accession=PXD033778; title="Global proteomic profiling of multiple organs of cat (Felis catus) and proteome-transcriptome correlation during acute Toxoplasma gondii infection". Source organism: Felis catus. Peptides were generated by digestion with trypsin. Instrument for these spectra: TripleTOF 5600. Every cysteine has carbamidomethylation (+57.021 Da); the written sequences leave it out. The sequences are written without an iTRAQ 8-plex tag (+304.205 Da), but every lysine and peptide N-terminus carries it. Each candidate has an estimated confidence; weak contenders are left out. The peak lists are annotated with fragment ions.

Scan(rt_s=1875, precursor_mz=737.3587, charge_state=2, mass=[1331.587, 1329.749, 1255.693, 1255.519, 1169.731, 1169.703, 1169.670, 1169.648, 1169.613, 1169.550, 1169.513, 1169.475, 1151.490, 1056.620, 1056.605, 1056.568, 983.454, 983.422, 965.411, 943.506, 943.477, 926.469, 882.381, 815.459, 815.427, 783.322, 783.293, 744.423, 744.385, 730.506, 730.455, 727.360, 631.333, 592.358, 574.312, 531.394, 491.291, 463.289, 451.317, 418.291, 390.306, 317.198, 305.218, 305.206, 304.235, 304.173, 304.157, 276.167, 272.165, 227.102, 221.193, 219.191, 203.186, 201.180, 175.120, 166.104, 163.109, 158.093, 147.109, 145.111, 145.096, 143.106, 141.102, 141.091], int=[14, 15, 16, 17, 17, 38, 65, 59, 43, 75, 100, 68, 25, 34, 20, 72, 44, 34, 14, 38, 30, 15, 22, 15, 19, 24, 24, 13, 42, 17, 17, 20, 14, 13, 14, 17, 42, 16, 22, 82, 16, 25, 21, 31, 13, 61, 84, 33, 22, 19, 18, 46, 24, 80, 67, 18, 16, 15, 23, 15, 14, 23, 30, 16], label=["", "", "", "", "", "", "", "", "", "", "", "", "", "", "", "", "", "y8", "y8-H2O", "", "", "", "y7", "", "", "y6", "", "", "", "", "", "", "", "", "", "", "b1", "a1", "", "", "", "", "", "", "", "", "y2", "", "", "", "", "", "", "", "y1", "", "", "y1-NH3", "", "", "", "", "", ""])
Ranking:
#1 WTVGFCDER, 0.99
Elemental formula: C58[13C]7H96N17[15N]O19S | Intensity explained: 16% | Bonds covered: 5 of 8 | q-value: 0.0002 | Neutral mass: 1472.703 Da